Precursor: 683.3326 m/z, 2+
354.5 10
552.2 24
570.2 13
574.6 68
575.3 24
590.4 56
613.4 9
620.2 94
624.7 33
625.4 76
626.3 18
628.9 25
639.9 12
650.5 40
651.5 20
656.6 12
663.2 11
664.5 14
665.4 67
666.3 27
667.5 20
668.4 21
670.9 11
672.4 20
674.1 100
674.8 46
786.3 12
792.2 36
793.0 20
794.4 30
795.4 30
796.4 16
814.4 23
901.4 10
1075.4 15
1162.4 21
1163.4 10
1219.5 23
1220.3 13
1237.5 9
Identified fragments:
590.4,y12 2+
639.9,y13 2+
570.2,b6
814.4,b8
901.4,b9
1075.4,b11
1162.4,b12
1219.5,b13
663.2,y7-H2O
668.4,b7-NH3
552.2,y6 or b6-H2O
674.1,prec-H2O 2+
1163.4,b12 M+1
1220.3,b13 M+1
Plausible peptides:
1. SVGGIRDESSSSGK (very high, 99%)
Mods: none; Elemental formula: C53H92N18O24; Precursor mass error: -1.9 ppm; Bonds covered: 8 of 13; From protein: C2H2-type domain-containing protein (BEMITA_LOCUS8762, A0A9P0AFB4); Protein positions: 1050-1063

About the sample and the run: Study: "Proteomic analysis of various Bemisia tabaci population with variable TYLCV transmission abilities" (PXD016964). Species sampled: Bemisia tabaci. Experimental condition: material: whole adult insects; medium: cotton seedlings. The proteins were cleaved with trypsin. These spectra were measured on LTQ Orbitrap Velos. MS2 resolution: low (0.5 m/z tolerance).